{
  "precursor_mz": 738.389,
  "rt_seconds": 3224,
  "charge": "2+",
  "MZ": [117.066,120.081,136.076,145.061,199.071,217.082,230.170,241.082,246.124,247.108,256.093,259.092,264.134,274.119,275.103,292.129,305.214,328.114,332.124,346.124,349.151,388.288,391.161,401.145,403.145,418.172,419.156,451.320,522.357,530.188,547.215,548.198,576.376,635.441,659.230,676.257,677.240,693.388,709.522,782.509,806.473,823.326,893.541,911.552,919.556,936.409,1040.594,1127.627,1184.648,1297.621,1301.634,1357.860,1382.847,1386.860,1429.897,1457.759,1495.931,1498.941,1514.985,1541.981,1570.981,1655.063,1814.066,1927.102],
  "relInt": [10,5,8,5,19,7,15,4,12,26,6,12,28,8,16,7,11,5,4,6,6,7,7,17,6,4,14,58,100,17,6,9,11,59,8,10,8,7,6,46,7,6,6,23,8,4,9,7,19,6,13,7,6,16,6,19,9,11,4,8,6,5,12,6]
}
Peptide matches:
* QYGSEEFLAK[TMTpro] | 0.99
Chemical formula: C61[13C]7H103N13[15N]2O21; Monoisotopic mass: 1474.7628 Da; Explained intensity: 66%; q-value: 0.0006; Protein match: T-complex protein 1 subunit theta (Cct8, D4ACB8); Protein positions: 172-181; Organism: Rattus norvegicus; Observed mass: 1474.763 Da; Order not fixed by the main ion series: Q1-Y2
What each peak is:
y1	451.320
y2	522.357
y3	635.441
y4	782.509
y5	911.552
y6	1040.594
y7	1127.627
y8	1184.648
b2	292.129
b3	349.151
y5-H2O	893.541
b2-H2O	274.119
b2-NH3	275.103
b3-NH3	332.124
b4-H2O	418.172
b4-NH3	419.156
b5-H2O	547.215
b5-NH3	548.198
b6-H2O	676.257
b6-NH3	677.240
b7-H2O	823.326
b8-H2O	936.409
a2	264.134
int(GS-CO)	117.066
int(GS)	145.061
int(SE-H2O)	199.071
int(SE)	217.082
int(EE-H2O)	241.082
int(EE)	259.092
int(SEE-H2O)	328.114
int(SEE)	346.124
int(GSEE)	403.145
immonium F	120.081
immonium Y	136.076
tag ion	305.214

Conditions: Sampled organism(s): Rattus norvegicus. The sample: material: hippocampus; time: young adult (8 weeks old at start); tmt mix: ethanol gavage and water gavage rats; fraction: 13. Cleavage enzyme: trypsin. Note that the instrument was Q Exactive HF.